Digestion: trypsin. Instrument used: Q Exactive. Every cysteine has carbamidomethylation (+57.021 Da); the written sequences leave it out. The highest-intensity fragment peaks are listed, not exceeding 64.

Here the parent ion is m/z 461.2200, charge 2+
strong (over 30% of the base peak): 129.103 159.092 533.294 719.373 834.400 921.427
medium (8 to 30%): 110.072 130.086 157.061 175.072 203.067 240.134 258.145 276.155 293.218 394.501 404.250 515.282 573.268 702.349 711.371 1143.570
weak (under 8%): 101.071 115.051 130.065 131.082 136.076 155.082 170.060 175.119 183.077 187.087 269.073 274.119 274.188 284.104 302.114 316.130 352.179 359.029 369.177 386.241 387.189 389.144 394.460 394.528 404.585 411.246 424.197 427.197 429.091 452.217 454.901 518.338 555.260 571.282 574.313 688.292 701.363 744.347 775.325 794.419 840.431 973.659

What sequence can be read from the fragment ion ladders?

The precursor appears at m/z 461.2200 with charge 2+; its neutral mass is 920.425 Da.

y series from the C-terminal end, starting value H2O + H+ (19.018):
y2 276.155: +257.137 = possibly E + K, or R + T (order not shown)
y3 404.250: +128.095 = K
y4 533.294: +129.044 = E
y5 719.373: +186.079 = W
y6 834.400: +115.027 = D
From the last y ion up to MH+: 87.03 = S

b series, read from the N-terminus, beginning at a proton (1.007):
b2 203.067: +202.060 = possibly A + M, or D + S (order not shown)
b3 389.144: +186.077 = W
b? 775.325: +386.181 = a gap of unknown composition
Difference between MH+ less water and the last b ion: 128.10 = K

From b 775.325, y 276.155 and the neutral mass: 129.04 = E

Result: SDWEKEK, 920.424 Da (calculated).

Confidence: 99%
Peaks accounted for:
ion	m/z
y5	719.373
y4	533.294
W immonium	159.092
p	921.427
y6	834.400
y1-H2O	129.103
y5-NH3	702.349
a2	175.072
y3	404.250
b2	203.067
WEKE internal	573.268
y1-NH3	130.086
y4-H2O	515.282
y2-H2O	258.145
y2	276.155
WE internal	316.130
y3-H2O	386.241
DW-CO internal	274.119
EKE internal	387.189
DW internal	302.114
b6	775.325
b3	389.144
EKE-H2O internal	369.177
p-H2O^2+	452.217
y5-H2O	701.363